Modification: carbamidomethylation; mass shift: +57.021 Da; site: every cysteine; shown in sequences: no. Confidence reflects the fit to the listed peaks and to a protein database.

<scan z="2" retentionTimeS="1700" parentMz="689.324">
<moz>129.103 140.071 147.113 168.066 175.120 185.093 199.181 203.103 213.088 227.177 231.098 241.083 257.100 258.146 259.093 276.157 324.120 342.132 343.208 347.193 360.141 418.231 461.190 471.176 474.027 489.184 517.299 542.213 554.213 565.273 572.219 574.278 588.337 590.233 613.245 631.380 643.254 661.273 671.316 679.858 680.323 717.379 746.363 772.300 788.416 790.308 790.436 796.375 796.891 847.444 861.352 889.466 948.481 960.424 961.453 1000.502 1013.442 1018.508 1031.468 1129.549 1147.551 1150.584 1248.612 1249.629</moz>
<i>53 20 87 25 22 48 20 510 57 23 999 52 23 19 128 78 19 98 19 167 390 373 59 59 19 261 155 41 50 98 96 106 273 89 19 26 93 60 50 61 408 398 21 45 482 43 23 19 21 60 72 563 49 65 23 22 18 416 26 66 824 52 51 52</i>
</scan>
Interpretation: TEEETAQ(+0.98)AVAAEK
Confidence in the match: very strong
Mods: deamidation on Q7
Calculated mass: 1376.6307 Da
Precursor neutral mass: 1376.633 Da
Stretches of unproven order: T1-E2
Peak annotations:
y1-18	129.103
y1	147.113
a2	203.103
b2-18	213.088
b2	231.098
internal-EE-18	241.083
y2-18	258.146
internal-EE	259.093
y2	276.157
b3-18	342.132
y3	347.193
b3	360.141
y4	418.231
a4	461.190
b4-18	471.176
b4	489.184
y5	517.299
y11-18^2+	565.273
b5-18	572.219
y11^2+	574.278
y6	588.337
b5	590.233
b6-18	643.254
b6	661.273
precursor-18^2+	680.323
y7	717.379
b7-18	772.300
y8	788.416
b7	790.308
b8	861.352
y9	889.466
b9	960.424
y10-18	1000.502
b10-18	1013.442
y10	1018.508
y11-18	1129.549
y11	1147.551

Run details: The sample was taken from Homo sapiens. Digestion of the proteins employed trypsin. Fragmentation = HCD.